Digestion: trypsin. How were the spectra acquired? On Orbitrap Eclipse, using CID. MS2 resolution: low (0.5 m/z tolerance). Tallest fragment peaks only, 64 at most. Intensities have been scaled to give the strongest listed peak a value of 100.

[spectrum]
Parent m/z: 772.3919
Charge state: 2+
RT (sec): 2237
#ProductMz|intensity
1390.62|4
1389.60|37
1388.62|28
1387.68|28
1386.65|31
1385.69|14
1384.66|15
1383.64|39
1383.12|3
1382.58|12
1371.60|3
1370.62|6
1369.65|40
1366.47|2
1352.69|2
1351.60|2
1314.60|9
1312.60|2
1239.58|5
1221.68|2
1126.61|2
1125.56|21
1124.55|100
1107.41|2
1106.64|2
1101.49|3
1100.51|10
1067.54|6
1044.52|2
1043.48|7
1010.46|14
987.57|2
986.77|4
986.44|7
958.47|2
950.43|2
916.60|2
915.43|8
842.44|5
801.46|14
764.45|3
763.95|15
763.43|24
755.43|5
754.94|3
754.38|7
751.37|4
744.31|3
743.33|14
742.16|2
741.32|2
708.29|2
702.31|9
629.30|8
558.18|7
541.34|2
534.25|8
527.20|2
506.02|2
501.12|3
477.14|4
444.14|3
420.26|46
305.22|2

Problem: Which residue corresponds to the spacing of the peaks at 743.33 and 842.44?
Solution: The gap is 99.11, which matches valine (V), residue mass 99.07.

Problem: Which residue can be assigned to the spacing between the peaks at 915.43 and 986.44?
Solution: The residue mass of alanine (A) is 71.04, which matches the gap of 71.01.

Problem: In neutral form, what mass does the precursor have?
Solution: From (m/z − 1.00728) × 2 we get 1542.769 Da.

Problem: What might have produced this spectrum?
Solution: (tmtpro)-DGGPAVNAGGPGDR 99%

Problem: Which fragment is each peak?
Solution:
* 420.26 = b1
* 444.14 = y4
* 477.14 = b2
* 501.12 = y5
* 534.25 = b3
* 558.18 = y6
* 629.30 = y7
* 702.31 = b5
* 743.33 = y8
* 744.31 = y8 13C
* 763.43 = parent-H2O++
* 801.46 = b6
* 842.44 = y9
* 915.43 = b7
* 916.60 = b7 13C
* 986.44 = b8
* 1010.46 = y11
* 1043.48 = b9
* 1044.52 = b9 13C
* 1067.54 = y12
* 1100.51 = b10
* 1101.49 = b10 13C
* 1124.55 = y13
* 1125.56 = y13 13C
* 1351.60 = b13-H2O
* 1369.65 = b13
* 1370.62 = b13 13C